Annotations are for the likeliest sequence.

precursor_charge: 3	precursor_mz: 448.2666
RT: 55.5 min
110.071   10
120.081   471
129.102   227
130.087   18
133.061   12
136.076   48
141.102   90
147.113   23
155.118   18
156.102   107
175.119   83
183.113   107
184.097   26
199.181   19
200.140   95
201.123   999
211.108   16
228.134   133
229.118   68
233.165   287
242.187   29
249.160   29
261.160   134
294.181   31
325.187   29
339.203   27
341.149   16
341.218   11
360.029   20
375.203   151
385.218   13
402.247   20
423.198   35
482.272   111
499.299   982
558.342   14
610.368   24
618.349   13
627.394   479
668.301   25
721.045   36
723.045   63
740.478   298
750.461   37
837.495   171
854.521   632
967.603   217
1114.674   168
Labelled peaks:
175.119 → y1
402.247 → y3
499.299 → y4
627.394 → y5
740.478 → y6
854.521 → y7
967.603 → y8
1114.674 → y9
229.118 → b2
385.218 → y3-NH3
482.272 → y4-NH3
610.368 → y5-NH3
837.495 → y7-NH3
211.108 → b2-H2O
201.123 → a2
200.140 → int. LN-CO
228.134 → int. LN
233.165 → int. IF-CO
242.187 → int. LK
261.160 → int. IF
325.187 → int. PNI
341.218 → int. LNL
375.203 → int. FLN
120.081 → F immonium
Rank 1: DIFLNLKPNIR
Confidence: 99%
Could also be: none
Mods: none
Formula: C62H103N17O16
Calculated mass: 1341.7769 Da
Error: +0.8 ppm
Cleavages seen: 8 of 10
Order taken from the database: D1-I2, N9-I10

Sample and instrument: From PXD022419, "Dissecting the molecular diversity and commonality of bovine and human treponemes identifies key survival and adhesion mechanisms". Sample details: organism: Treponema phagedenis; material: cell pellet. The enzyme used for digestion was trypsin. The spectra were recorded on Q Exactive.